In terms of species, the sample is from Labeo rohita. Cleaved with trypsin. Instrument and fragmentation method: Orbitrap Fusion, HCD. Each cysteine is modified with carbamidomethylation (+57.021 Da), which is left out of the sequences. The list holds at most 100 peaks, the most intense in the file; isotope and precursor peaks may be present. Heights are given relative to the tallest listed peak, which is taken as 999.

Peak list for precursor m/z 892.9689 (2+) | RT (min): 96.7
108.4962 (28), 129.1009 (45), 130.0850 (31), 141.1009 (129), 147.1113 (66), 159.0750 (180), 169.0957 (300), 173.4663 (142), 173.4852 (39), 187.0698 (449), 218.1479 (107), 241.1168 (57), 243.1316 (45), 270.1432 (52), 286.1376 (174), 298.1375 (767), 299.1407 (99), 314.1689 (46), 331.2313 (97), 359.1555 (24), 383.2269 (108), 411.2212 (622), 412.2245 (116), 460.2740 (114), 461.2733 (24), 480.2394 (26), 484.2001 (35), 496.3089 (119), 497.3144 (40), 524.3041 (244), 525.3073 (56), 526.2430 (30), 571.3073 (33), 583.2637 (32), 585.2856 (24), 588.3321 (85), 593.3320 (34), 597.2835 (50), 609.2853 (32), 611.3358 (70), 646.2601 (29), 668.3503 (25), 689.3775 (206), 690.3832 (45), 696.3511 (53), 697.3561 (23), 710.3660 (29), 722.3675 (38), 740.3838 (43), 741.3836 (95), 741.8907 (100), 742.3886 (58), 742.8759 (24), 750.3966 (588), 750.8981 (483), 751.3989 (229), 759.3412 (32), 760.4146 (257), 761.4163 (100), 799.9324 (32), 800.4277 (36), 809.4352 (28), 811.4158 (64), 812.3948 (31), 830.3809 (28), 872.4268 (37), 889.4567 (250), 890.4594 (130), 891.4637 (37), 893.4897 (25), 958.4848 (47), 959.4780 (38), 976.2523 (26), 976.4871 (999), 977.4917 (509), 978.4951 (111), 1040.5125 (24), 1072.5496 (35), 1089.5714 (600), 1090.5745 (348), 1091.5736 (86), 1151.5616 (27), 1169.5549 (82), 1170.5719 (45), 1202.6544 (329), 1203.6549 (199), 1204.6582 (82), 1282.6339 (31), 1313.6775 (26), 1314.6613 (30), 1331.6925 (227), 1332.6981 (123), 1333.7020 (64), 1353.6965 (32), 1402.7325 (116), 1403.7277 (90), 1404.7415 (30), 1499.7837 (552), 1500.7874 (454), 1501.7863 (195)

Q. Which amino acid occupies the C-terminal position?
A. Lysine [K].

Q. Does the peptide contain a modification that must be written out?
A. No.

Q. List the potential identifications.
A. DAVPAELLSEATQELAK [firm, 99%]

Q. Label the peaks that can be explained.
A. {"129.1009": "y1-H2O", "130.0850": "y1-NH3", "141.1009": "PA-CO internal", "147.1113": "y1", "159.0750": "a2", "169.0957": "PA internal", "187.0698": "b2", "218.1479": "y2", "243.1316": "EL internal", "286.1376": "b3", "298.1375": "PAE internal", "299.1407": "PAE internal M+1", "314.1689": "AEL internal", "331.2313": "y3", "359.1555": "TQE internal", "411.2212": "PAEL internal", "412.2245": "PAEL internal M+1", "460.2740": "y4", "461.2733": "y4 M+1", "480.2394": "y9-NH3++", "524.3041": "PAELL internal", "525.3073": "PAELL internal M+1", "571.3073": "y5-NH3", "583.2637": "b6", "588.3321": "y5", "611.3358": "PAELLS internal", "689.3775": "y6", "690.3832": "y6 M+1", "696.3511": "b7", "697.3561": "b7 M+1", "741.3836": "y14-H2O++", "741.8907": "y14-H2O++ M+1", "742.3886": "y14-H2O++ M+2", "750.3966": "y14++", "750.8981": "y14++ M+1", "751.3989": "y14++ M+2", "760.4146": "y7", "761.4163": "y7 M+1", "799.9324": "y15++", "800.4277": "y15++ M+1", "809.4352": "b8", "872.4268": "y8-NH3", "889.4567": "y8", "890.4594": "y8 M+1", "891.4637": "y8 M+2", "958.4848": "y9-H2O", "976.4871": "y9", "977.4917": "y9 M+1", "978.4951": "y9 M+2", "1072.5496": "y10-NH3", "1089.5714": "y10", "1090.5745": "y10 M+1", "1091.5736": "y10 M+2", "1202.6544": "y11", "1203.6549": "y11 M+1", "1204.6582": "y11 M+2", "1313.6775": "y12-H2O", "1314.6613": "y12-NH3", "1331.6925": "y12", "1332.6981": "y12 M+1", "1333.7020": "y12 M+2", "1402.7325": "y13", "1403.7277": "y13 M+1", "1404.7415": "y13 M+2", "1499.7837": "y14", "1500.7874": "y14 M+1", "1501.7863": "y14 M+2"}

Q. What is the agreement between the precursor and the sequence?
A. By calculation the m/z is 892.9675, which means an error of +1.6 ppm.

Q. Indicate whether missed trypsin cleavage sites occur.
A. No site was missed.